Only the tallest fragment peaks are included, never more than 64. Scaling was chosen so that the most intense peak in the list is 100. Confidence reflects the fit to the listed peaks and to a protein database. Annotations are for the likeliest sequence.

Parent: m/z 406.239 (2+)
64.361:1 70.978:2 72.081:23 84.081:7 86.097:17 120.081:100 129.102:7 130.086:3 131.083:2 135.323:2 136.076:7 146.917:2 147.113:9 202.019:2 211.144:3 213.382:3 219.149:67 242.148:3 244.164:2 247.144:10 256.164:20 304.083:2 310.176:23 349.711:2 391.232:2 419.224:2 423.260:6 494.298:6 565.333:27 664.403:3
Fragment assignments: y1 +K (147.113), y2 +Y (310.176), y3 +L (423.260), y4 +A (494.298), y5 +A (565.333), y6 +V (664.403), b2 +FV (247.144), y1-H2O (129.102), y1-NH3 (130.086), a2 (219.149), int(VAA) (242.148), int(AAL) (256.164), V immonium (72.081), K-NH3 immonium (84.081), L/I immonium (86.097), F immonium (120.081), Y immonium (136.076)
Top candidate: FVAALYK
Probability: 99%
PTMs: none
Theoretical neutral mass: 810.4640 Da
Intensity explained: 93%
Bond coverage: 6 of 6
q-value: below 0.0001
Precursor neutral mass: 810.463 Da
Order taken from the database: none

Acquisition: Species sampled: Maribacter sp. MAR_2009_72. Sample conditions: strain: MAR_2009_72 (DSM 29384); material: cells; medium: HaHa_100V with 0.3 g/L casamino acids; treatment: galactose; dose: 2 g/L; time: harvest at OD600 0.25. Digested with trypsin. Instrument: Q Exactive HF (fragmentation by HCD).